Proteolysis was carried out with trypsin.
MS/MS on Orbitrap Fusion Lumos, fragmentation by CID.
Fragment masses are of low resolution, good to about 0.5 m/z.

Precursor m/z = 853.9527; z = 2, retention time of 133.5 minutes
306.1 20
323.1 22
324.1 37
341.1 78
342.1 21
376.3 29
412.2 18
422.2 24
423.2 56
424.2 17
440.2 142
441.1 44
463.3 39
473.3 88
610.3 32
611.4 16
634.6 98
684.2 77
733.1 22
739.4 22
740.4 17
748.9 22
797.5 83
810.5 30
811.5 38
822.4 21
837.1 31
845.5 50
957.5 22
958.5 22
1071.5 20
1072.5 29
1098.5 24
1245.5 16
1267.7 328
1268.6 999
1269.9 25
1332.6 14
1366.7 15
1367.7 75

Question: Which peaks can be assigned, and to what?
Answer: 376.3 [y1], 463.3 [y2], 610.3 [y3], 739.4 [y4], 810.5 [y5], 957.5 [y6], 1071.5 [y7], 1267.7 [y9], 634.6 [y9^2], 1366.7 [y10], 341.1 [b3], 440.2 [b4], 323.1 [b3-H2O], 324.1 [b3-NH3], 422.2 [b4-H2O], 423.2 [b4-NH3], 424.2 [b4-NH3 13C], 441.1 [b4 13C], 611.4 [y3 13C]

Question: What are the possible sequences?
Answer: NPEVPVNFAEFSK[TMT6plex]
ID confidence: 0.99

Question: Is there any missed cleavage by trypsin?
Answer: The peptide contains none.

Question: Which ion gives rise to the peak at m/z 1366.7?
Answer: m/z 1366.7: y10, the last 10 residues (VPVNFAEFSK), charge 1+.